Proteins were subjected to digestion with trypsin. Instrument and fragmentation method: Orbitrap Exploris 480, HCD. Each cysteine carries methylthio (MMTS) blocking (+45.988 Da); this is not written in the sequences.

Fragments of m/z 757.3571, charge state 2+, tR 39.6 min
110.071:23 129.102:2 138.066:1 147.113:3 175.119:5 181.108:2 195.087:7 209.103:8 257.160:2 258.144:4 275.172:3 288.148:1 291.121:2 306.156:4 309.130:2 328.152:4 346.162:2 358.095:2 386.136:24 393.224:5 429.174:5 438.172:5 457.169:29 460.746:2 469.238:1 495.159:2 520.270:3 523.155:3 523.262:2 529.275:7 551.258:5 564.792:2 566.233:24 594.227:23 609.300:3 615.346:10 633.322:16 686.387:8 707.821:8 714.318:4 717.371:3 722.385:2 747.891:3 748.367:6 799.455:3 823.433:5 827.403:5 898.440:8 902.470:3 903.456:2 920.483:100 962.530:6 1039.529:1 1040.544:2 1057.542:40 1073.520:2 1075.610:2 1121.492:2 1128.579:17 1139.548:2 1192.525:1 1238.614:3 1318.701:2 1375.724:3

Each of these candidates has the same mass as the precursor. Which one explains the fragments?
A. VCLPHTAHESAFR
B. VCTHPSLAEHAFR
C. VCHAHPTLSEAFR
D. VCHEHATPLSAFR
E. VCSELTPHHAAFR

C = VCHAHPTLSEAFR.

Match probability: 99%
Peaks accounted for: y8 920.483 | y9 1057.542 | b4 457.169 | a5 566.233 | b3 386.136 | b5 594.227 | imm. H 110.071 | y10 1128.579 | y11^2 633.322 | int HA 209.103 | y12^2 707.821 | y9^2 529.275 | a4 429.174 | y7 823.433 | y3 393.224 | y1 175.119 | int AHP 306.156 | y9-H2O^2 520.270 | y5 609.300 | y8-H2O 902.470 | int CHAH 495.159 | y8-NH3 903.456 | b10 1121.492 | y10^2 564.792 | int HA-CO 181.108 | y8^2 460.746 | int HAH 346.162 | y6 722.385 | y9-H2O 1039.529 | b11 1192.525
Likely interfering peptide: HGNEIYIAPSGVQK/2 at m/z 756.90, with y1 147.113 | b2 195.087 | y2 275.172 | b3 309.130 | b4 438.172 | b5 551.258 | y6 615.346 | y7 686.387 | b6 714.318 | b7 827.403 | b8 898.440 | y9 962.530 | y10 1075.610 | b11 1139.548 | b12 1238.614 | y12 1318.701 | y13 1375.724